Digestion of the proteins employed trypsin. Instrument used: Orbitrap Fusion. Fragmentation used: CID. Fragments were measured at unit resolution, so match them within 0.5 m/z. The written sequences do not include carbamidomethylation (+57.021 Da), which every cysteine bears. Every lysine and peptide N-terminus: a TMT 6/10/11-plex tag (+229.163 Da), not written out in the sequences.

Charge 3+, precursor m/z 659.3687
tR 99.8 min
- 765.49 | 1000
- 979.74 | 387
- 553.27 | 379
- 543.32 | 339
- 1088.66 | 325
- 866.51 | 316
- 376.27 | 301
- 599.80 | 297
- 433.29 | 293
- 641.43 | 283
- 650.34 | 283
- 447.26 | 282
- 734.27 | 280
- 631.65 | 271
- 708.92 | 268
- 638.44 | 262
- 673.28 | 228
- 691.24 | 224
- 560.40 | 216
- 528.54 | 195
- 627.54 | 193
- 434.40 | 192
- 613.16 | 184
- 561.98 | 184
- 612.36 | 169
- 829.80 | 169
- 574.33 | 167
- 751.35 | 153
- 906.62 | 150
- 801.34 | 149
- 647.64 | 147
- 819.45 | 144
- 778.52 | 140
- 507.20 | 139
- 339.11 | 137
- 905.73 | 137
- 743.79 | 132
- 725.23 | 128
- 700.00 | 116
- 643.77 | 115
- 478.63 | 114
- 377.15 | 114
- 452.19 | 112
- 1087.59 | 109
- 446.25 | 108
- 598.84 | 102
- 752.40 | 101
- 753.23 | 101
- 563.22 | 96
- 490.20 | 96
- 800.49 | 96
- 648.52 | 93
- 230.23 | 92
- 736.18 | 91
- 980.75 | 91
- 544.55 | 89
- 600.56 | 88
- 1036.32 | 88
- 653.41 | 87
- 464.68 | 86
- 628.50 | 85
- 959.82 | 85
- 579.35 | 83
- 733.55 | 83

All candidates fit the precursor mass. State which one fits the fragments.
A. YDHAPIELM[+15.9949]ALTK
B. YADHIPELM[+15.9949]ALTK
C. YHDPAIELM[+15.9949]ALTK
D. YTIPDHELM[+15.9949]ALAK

Best fit: D
Looking at matched b and y ions, we get 3 for A, 7 for B, 3 for C and 15 for D.

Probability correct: 99%
Peak labels: 376.27 [y1], 447.26 [y2], 560.40 [y3], 778.52 [y5], 446.25 [y6 2+], 819.45 [b5], 543.32 [b7 2+], 599.80 [b8 2+], 673.28 [b9 2+], 708.92 [b10 2+], 765.49 [b11 2+], 700.00 [b10-H2O 2+], 579.35 [y8 2+ or a3], 801.34 [b5-H2O or b12 2+]